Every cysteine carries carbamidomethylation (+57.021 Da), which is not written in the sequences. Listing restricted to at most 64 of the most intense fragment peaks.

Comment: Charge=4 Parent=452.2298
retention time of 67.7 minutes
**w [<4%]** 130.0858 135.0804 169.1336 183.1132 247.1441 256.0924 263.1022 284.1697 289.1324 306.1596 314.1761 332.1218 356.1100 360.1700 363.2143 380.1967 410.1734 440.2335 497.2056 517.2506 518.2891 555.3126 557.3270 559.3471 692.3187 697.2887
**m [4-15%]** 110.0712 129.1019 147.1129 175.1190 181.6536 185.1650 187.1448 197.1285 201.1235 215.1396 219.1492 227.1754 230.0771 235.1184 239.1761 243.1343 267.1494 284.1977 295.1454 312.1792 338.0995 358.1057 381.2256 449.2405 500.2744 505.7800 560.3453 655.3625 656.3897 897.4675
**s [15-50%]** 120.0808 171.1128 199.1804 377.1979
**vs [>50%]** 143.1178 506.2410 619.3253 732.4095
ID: FFDSAEVIELHHPHK
Reliability: 99%
Elemental formula: C84H120N22O23 | From protein: 4-hydroxy-tetrahydrodipicolinate reductase (dapB, P9WP23) | Protein positions: 122-136 | Order not fixed by the main ion series: A5-E6, E9-H11
Peak annotations:
mz,ion
110.0712,immonium H
120.0808,immonium F
129.1019,y1-H2O
130.0858,y1-NH3
147.1129,y1
267.1494,a2
284.1697,y2
295.1454,b2
363.2143,y3-H2O
381.2256,y3
410.1734,b3
440.2335,y7-H2O++
449.2405,y7++
497.2056,b4
500.2744,y4-H2O
505.7800,y8++
518.2891,y4
555.3126,y9++
655.3625,y11++
697.2887,b6
897.4675,y7
Probable co-eluting peptide: AVILEAMR/2 at m/z 451.76, with b2 171.1128, y1 175.1190, b3 284.1977, y2 306.1596, y3 377.1979, y4 506.2410, y5 619.3253, y6 732.4095

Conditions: The biological source of the sample is Mycobacterium tuberculosis H37Rv. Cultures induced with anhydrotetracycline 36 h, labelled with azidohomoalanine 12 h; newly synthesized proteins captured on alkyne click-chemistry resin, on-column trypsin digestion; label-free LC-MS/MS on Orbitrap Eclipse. Proteins were subjected to digestion with trypsin. The measurements were made on Orbitrap Eclipse.